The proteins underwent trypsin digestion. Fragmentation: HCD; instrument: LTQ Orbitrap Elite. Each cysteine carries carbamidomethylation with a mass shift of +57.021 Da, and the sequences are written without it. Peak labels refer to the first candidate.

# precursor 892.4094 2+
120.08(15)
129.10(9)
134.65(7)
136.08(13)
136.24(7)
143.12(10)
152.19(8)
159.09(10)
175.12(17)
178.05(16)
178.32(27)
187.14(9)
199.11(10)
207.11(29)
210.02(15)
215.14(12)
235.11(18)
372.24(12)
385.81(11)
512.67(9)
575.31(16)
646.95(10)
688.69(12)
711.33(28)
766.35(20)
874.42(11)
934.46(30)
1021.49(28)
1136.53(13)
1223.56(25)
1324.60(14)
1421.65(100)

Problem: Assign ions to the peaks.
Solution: 175.12: y1 +R; 575.31: y5; 934.46: y8 +PFD; 1021.49: y9 +S; 1136.53: y10 +D; 1223.56: y11 +S; 1324.60: y12 +T; 1421.65: y13 +P; 711.33: y13 2+; 235.11: b2 +SF; 766.35: y14-H2O 2+; 207.11: a2; 199.11: int. PT; 120.08: imm F

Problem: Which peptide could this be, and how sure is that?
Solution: SFQPTSDSPFDALSER
Estimated confidence: 0.99

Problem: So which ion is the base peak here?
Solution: The ion y13 accounts for m/z 1421.65: the last 13 residues (PTSDSPFDALSER), charge 1+.

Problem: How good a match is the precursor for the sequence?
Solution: m/z (calc) = 892.4103; error = -1.0 ppm.

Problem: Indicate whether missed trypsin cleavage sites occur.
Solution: Zero missed sites.